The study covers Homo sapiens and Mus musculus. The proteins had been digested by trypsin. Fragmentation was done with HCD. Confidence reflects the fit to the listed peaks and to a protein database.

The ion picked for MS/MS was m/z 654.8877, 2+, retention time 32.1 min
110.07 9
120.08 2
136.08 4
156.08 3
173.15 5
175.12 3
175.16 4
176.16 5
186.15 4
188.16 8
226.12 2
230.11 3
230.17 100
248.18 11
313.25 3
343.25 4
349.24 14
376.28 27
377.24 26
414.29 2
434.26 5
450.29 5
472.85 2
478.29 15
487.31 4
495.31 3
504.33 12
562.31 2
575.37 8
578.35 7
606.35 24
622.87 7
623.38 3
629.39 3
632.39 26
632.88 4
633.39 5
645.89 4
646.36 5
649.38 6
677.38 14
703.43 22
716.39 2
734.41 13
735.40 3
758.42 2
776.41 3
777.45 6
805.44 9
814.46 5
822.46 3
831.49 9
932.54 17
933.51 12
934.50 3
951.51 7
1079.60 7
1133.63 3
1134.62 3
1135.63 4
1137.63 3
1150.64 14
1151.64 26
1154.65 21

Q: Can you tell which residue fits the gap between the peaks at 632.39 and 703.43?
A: Between the peaks lies a gap of 71.04, matching alanine (A), for which the residue mass is 71.04.

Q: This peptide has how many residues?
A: It has 8 residues.

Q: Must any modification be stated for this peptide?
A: Yes; a TMT 6/10/11-plex tag on the N-terminus and a TMT 6/10/11-plex tag on K8.

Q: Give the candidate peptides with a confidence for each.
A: [TMT6plex]-FTQAGAQK[TMT6plex]
Certainty: 0.99

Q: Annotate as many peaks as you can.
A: 376.28 -> y(1); 504.33 -> y(2); 575.37 -> y(3); 632.39 -> y(4); 703.43 -> y(5); 831.49 -> y(6); 932.54 -> y(7); 377.24 -> b(1); 478.29 -> b(2); 606.35 -> b(3); 677.38 -> b(4); 734.41 -> b(5); 805.44 -> b(6); 487.31 -> y(2)-NH3; 814.46 -> y(6)-NH3; 716.39 -> b(5)-H2O; 349.24 -> a(1); 450.29 -> a(2); 578.35 -> a(3); 649.38 -> a(4); 777.45 -> a(6); 645.89 -> precursor-H2O++; 230.11 -> internal TQ; 120.08 -> Imm-F; 230.17 -> whole tag